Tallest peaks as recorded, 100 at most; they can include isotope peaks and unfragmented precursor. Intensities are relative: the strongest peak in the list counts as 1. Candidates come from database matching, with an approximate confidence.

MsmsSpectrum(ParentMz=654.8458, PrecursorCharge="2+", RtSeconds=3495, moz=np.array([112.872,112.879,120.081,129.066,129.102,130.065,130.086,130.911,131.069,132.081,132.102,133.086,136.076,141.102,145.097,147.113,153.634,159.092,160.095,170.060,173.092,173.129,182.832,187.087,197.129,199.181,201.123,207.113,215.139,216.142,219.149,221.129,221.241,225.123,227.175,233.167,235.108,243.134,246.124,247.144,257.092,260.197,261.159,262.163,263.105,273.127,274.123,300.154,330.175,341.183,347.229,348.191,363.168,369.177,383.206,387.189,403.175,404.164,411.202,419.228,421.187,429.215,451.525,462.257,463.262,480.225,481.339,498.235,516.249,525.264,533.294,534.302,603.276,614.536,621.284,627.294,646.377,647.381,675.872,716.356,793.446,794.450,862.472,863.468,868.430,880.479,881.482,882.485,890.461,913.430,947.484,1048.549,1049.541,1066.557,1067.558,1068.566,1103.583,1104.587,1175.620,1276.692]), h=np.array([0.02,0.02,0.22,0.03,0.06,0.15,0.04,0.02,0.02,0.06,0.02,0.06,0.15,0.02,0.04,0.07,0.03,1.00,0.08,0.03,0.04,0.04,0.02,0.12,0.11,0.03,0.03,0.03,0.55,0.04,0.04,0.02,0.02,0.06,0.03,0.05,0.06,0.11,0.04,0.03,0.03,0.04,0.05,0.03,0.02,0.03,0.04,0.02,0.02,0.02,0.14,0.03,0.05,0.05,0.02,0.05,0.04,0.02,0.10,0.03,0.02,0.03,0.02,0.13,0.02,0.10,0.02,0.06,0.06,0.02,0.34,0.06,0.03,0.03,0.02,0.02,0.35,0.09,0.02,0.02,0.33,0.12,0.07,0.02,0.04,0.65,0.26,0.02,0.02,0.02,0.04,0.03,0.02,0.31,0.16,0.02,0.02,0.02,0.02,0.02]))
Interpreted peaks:
ion	m/z
imm W	159.09
y(8)+	880.48
a(2)+	215.14
y(6)+	646.38
y(5)+	533.29
y(7)+	793.45
y(9)+	1066.56
y(8)+ M+1	881.48
imm F	120.08
y(9)+ M+1	1067.56
y(3)+	347.23
y(4)+	462.26
y(7)+ M+1	794.45
b(2)+	243.13
b(3)-H2O+	411.20
y(6)+ M+1	647.38
imm W M+1	160.10
y(1)+	147.11
y(8)-H2O+	862.47
internal-SF	235.11
y(1)-H2O+	129.10
b(2)-H2O+	225.12
b(4)+	516.25
y(5)+ M+1	534.30
b(4)-H2O+	498.24
internal-IADS	387.19
internal-FI-CO	233.17
internal-FI	261.16
internal-SL-CO	173.13
internal-WSF-H2O	403.18
a(2)+ M+1	216.14
y(2)+	260.20
y(1)-NH3+	130.09
y(9)-H2O+	1048.55
b(3)+	429.22
internal-SL	201.12
internal-SFI	348.19
internal-SFIA	419.23
internal-SF-CO	207.11
y(4)+ M+1	463.26
internal-IAD	300.15
y(8)-H2O+ M+1	863.47
y(9)-NH3++	525.26
y(8)+ M+2	882.49
internal-WSF	421.19
y(9)+ M+2	1068.57
Candidate sequences:
1. ELWSFIADSLK (0.99)
Chemical formula: C62H93N13O18 | Calculated mass: 1307.6762 Da | Precursor error: +0.7 ppm | Matched intensity: 75% | Protein: Hexokinase-1 (HXK1, P04806) | Location: 126-136 | Taxon: Saccharomyces cerevisiae | Precursor neutral mass: 1307.677 Da | Residues the ladder does not order: E1-L2

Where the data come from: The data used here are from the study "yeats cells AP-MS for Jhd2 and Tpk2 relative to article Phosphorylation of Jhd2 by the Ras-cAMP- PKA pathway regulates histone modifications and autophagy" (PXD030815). Organism of origin: Saccharomyces cerevisiae. Yeast grown in YPD to OD600 1.0; bead-beater lysis; anti-FLAG or IgG bead pull-down of tagged bait; on-bead reduction, alkylation, trypsin digestion; C18 desalting; nanoLC (PepMap C18, 70 min gradient) on Q Exactive HF, DDA; Proteome Discoverer search with phosphosites. Recorded for this sample: material: affinity-purified protein complexes from cell lysate; medium: YPD rich medium; time: grown to OD600 1.0; extract: anti-FLAG or IgG bead affinity purification, on-bead trypsin digest. Protease: trypsin. Instrument used: Q Exactive HF. Fragmentation used: HCD.